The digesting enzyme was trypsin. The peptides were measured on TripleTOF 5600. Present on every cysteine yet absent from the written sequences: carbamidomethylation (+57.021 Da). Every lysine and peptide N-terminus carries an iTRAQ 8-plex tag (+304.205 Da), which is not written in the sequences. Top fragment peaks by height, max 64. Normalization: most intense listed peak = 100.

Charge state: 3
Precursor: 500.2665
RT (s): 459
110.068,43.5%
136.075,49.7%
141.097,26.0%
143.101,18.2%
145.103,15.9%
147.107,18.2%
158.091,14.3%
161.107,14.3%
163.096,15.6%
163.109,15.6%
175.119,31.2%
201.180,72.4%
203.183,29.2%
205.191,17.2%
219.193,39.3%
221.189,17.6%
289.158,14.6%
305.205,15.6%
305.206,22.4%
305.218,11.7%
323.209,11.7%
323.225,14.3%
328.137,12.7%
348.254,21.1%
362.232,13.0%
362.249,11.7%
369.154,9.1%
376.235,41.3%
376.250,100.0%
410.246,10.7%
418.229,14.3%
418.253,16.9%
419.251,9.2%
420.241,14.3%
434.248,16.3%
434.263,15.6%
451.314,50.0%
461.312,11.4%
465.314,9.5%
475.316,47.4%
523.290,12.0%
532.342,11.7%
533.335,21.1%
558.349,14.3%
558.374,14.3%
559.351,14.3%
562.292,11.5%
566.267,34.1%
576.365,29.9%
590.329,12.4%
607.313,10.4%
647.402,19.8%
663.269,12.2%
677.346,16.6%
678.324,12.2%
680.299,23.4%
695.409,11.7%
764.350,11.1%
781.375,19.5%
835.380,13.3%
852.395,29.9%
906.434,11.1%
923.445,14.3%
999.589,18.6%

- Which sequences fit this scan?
  AVTAATNYNNR - secure, 99%

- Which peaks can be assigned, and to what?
  376.25 = b1 | 136.08 = immonium Y | 475.32 = b2 | 566.27 = y4 | 175.12 = y1 | 576.37 = b3 | 852.40 = y7 | 348.25 = a1 | 647.40 = b4 | 289.16 = y2 | 158.09 = y1-NH3 | 558.35 = b3-H2O

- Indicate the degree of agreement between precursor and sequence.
  The deviation from the calculated m/z of 500.2687 is -4.4 ppm.

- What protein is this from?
  Galactokinase (Ahy_A01g001101, A0A445EM30), residues 256 to 266; the same sequence is also encoded elsewhere (other genes: 1).

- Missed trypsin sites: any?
  No site was missed.